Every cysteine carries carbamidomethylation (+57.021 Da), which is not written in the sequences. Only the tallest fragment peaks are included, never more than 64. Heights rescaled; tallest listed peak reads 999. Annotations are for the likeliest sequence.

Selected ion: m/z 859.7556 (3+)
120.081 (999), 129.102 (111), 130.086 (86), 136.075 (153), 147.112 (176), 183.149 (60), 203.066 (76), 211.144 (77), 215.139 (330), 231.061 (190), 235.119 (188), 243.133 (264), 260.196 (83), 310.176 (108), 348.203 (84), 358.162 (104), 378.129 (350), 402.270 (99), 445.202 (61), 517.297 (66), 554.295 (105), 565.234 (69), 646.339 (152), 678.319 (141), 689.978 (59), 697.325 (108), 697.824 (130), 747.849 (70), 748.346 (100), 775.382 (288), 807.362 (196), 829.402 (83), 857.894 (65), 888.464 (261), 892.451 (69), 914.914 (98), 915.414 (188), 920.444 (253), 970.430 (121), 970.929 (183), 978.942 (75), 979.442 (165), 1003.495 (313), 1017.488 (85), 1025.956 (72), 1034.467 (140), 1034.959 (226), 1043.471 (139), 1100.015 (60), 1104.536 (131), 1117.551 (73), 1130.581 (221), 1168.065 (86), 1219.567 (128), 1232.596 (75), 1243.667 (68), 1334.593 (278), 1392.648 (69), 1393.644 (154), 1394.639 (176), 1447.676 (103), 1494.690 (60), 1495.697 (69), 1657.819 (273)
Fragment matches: a2 (215.139) | y9 (1003.495) | y7 (775.382) | y12 (1334.593) | y15 (1657.819) | b2 (243.133) | y8 (888.464) | b8 (920.444) | b10 (1130.581) | b7 (807.362) | internal DD (231.061) | internal PH (235.119) | y1 (147.112) | y6 (646.339) | y10 (1104.536) | y11 (1219.567) | y1-H2O (129.102) | b3 (358.162) | y13 (1447.676) | y4 (402.270) | y1-NH3 (130.086) | y21^2 (1168.065) | internal PHI (348.203) | y15^2 (829.402) | y2 (260.196) | internal IP (211.144) | internal DS (203.066) | y22^2 (1232.596) | a8 (892.451) | b11 (1243.667) | y5 (517.297) | internal IP-CO (183.149)
Best match: IEDSQPHIPLIDDTDLEEDAALK
Confidence: 99%
Also possible: none close
Modifications: none
Formula: C111H177N27O43
Calculated mass: 2576.2494 Da
Precursor error: -1.7 ppm
Neutral mass: 2576.245 Da
Order not shown by the fragments: S4-H7, P9-L10

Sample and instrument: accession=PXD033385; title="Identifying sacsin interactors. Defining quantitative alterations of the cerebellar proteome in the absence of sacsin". Organisms in this study: Homo sapiens and Mus musculus. Experimental condition: strain: C57BL/6; material: cerebellum; genotype: wild type; extract: whole tissue lysate (8 M urea); method: Orbitrap Exploris 480. The peptides come from proteins digested with trypsin. Fragmentation = HCD.